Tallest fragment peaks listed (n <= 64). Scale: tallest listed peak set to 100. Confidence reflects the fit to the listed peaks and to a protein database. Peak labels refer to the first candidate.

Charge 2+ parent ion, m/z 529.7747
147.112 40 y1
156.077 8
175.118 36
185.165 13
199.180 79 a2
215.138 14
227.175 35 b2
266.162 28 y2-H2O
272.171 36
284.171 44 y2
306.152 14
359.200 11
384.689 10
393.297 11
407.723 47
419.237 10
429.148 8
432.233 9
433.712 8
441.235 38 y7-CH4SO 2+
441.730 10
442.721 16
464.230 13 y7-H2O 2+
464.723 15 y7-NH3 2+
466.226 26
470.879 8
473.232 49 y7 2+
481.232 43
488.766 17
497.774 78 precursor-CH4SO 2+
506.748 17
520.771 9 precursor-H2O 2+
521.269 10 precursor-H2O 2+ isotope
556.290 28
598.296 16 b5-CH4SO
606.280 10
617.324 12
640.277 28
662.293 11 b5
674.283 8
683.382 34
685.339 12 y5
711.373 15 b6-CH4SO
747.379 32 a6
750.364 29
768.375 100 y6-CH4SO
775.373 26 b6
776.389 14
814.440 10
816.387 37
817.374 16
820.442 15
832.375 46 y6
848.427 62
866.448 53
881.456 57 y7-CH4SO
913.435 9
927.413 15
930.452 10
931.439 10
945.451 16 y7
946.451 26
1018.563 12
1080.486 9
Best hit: ILM[Oxidation]EHIHK, carrying a sodium ion in place of a proton (+21.982 Da) at an undetermined site (90%)
Observed mass: 1057.535 Da

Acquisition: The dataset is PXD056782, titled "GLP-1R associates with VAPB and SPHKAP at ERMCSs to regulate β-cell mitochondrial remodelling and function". Origin (species): Rattus norvegicus. Digestion: trypsin. Acquisition details: instrument Q Exactive, fragmentation HCD.